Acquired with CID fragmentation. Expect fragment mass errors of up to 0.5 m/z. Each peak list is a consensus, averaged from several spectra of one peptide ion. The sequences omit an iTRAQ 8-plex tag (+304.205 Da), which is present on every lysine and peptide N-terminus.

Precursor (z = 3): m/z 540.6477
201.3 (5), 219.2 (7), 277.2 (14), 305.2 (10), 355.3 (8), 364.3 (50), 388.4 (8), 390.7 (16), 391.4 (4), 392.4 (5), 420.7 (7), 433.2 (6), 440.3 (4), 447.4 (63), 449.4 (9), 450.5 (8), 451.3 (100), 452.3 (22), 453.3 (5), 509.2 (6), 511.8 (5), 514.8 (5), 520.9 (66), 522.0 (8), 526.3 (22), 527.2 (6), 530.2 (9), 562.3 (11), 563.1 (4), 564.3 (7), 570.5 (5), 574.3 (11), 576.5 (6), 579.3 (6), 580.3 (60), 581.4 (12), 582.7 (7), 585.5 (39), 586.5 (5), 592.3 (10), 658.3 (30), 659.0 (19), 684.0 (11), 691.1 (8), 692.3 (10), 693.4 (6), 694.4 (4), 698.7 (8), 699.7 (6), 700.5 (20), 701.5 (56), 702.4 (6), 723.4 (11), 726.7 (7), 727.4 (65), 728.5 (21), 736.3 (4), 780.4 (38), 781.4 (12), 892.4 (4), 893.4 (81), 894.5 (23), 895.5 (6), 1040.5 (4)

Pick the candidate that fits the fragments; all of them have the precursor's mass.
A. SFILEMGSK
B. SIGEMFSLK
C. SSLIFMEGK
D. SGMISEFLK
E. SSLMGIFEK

Best fit: E
In terms of matched b and y ions, the counts are 4 for A, 6 for B, 4 for C, 11 for D and 13 for E.

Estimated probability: 99%
Ions assigned: 451.3 is y1 | 893.4 is b6 | 520.9 is b7^2+ | 727.4 is y3 | 447.4 is b6^2+ | 580.3 is y2 | 364.3 is a1 or y3^2+ | 585.5 is b8^2+ | 780.4 is b5 | 894.5 is b6 M+1 | 452.3 is y1 M+1 | 728.5 is y3 M+1 | 390.7 is b5^2+ | 781.4 is b5 M+1 | 581.4 is y2 M+1 | 574.3 is b3-18 | 562.3 is y2-18 or y7-18^2+ | 723.4 is b4 | 592.3 is b3 | 449.4 is y5^2+ | 564.3 is a3 | 420.7 is y4^2+ | 433.2 is y1-18 | 511.8 is b7-18^2+ | 514.8 is y6^2+ | 440.3 is y5-18^2+ | 1040.5 is b7